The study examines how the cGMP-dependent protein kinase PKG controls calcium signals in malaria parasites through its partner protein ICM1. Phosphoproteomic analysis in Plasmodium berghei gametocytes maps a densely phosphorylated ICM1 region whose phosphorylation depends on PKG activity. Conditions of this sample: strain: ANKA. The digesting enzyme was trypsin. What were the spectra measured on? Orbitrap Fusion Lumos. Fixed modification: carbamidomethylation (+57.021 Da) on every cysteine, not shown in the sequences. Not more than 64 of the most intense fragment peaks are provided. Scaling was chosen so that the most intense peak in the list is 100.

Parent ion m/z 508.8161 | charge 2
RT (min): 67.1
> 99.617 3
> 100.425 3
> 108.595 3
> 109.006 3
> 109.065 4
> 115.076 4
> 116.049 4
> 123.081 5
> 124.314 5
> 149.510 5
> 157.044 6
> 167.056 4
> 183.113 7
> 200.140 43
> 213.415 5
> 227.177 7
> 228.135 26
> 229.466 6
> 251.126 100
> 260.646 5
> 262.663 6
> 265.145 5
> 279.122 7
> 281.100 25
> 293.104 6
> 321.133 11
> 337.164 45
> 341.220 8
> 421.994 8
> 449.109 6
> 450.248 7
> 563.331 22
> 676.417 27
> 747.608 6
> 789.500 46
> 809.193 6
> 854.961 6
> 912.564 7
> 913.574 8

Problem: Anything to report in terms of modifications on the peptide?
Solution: No, there is none to report.

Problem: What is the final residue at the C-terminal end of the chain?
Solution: Arginine, R.

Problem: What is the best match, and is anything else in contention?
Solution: NIIIIGFAR
Match confidence: very high

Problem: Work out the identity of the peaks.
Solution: a2 = 200.14 | b2 = 228.14 | b3 = 341.22 | y4 = 450.25 | y5 = 563.33 | y6 = 676.42 | y7 = 789.50

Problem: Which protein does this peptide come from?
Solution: glucose-6-phosphate dehydrogenase (NADP(+)) (PBANKA_1317500, A0A509AWB3), residues 349 to 357.

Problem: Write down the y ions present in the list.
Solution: y4, y5, y6 and y7.

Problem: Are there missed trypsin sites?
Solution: No site was missed.

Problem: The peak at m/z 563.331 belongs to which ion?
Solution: The identity of the m/z 563.331 peak is y5: the last 5 residues (IGFAR), charge 1+.